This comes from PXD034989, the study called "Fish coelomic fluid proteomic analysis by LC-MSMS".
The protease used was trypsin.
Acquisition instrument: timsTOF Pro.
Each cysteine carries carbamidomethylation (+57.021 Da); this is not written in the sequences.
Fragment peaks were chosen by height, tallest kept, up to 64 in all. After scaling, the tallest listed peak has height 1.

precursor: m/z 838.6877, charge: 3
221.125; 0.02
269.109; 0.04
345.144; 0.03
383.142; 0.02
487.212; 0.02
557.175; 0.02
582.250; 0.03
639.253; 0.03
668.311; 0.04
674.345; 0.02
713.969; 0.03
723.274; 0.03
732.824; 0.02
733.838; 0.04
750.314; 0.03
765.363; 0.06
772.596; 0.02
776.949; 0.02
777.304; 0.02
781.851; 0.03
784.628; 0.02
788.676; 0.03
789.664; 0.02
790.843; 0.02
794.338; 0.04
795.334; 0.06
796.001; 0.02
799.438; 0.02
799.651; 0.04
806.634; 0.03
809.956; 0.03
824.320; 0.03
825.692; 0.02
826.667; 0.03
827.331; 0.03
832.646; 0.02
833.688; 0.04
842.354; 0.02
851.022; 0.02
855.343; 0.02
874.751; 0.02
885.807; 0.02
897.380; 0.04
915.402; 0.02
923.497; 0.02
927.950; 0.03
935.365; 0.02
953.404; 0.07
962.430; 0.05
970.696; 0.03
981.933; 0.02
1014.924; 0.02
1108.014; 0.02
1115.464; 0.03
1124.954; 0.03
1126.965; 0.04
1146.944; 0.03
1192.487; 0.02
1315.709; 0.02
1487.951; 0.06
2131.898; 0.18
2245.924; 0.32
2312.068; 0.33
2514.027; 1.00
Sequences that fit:
1) MHNPENPDDHDHIYFFQDDK | 90%
Formula: C110H148N30O37S; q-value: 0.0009; From protein: Hemopexin (hpxb, A0A8D0ARE1); Precursor neutral mass: 2513.041 Da; Order not shown by the fragments: M1-H2, P4-E5, P7-D8, H10-I13, Y14-D18, D19-K20
What each peak is:
- 269.109: b2+
- 487.212: y4-H2O+
- 723.274: b6+
- 732.824: y11++
- 935.365: b8+
- 953.404: y15++
- 962.430: y7+
- 1126.965: b18++
- 2131.898: y17+
- 2245.924: y18+
- 2514.027: parent+